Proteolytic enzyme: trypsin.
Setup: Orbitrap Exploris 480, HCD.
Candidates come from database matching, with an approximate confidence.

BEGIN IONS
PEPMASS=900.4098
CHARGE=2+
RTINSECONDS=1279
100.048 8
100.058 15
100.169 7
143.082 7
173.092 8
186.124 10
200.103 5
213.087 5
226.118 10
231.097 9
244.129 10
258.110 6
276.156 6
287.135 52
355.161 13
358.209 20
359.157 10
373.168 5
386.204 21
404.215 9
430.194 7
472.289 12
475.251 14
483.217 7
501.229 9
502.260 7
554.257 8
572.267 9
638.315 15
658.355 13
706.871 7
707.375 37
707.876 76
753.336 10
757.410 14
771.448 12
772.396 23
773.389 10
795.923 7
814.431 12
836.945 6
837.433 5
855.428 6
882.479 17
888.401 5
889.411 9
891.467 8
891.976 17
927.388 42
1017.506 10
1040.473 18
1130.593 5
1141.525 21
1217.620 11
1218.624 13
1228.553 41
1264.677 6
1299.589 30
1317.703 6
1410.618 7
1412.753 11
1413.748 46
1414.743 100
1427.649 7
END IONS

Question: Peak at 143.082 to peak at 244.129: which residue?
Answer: gap=101.047; residue=threonine (T); residue mass=101.048

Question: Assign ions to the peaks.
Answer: 143.082 -> b2, 226.118 -> b3-18, 244.129 -> b3, 276.156 -> y2, 287.135 -> QAS internal, 355.161 -> b4-18, 359.157 -> TEQ internal, 373.168 -> b4, 386.204 -> y3-18, 404.215 -> y3, 430.194 -> ATEQ internal, 475.251 -> y4, 483.217 -> b5-18, 501.229 -> b5, 554.257 -> b6-18, 572.267 -> b6, 638.315 -> y5, 753.336 -> y6, 855.428 -> b9-18, 927.388 -> y7, 1040.473 -> y8, 1141.525 -> y9, 1228.553 -> y10, 1299.589 -> y11, 1410.618 -> y12-17, 1427.649 -> y12

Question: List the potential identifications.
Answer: AATEQASTIC(+71.04)DYAQEK (0.90)